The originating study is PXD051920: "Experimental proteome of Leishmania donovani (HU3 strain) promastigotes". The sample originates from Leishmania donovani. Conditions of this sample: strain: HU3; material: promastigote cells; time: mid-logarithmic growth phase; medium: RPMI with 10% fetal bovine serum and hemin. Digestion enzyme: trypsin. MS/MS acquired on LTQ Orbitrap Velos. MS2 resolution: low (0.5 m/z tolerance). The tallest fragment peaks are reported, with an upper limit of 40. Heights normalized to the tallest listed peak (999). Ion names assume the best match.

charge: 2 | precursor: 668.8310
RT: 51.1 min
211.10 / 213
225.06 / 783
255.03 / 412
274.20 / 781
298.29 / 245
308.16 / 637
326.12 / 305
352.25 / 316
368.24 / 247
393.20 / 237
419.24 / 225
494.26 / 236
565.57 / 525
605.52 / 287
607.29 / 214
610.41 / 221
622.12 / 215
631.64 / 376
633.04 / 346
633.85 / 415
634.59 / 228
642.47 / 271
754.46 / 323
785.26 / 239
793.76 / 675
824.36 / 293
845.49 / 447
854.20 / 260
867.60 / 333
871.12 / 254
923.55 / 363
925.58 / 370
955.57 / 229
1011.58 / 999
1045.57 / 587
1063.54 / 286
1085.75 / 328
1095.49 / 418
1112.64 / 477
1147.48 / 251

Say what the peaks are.
225.06 b2; 274.20 y2; 298.29 a3; 308.16 b3-H2O; 326.12 b3; 393.20 b8(2+); 754.46 y6; 867.60 y7; 1011.58 y9; 1045.57 b10-H2O; 1063.54 b10; 1112.64 y10

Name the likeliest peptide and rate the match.
* SHTGSITTYDVR - 0.99

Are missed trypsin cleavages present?
There are none.

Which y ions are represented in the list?
y2, y6, y7, y9 and y10.

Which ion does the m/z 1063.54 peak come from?
Peak m/z 1063.54 -> b10: the first 10 residues (SHTGSITTYD), charge 1+.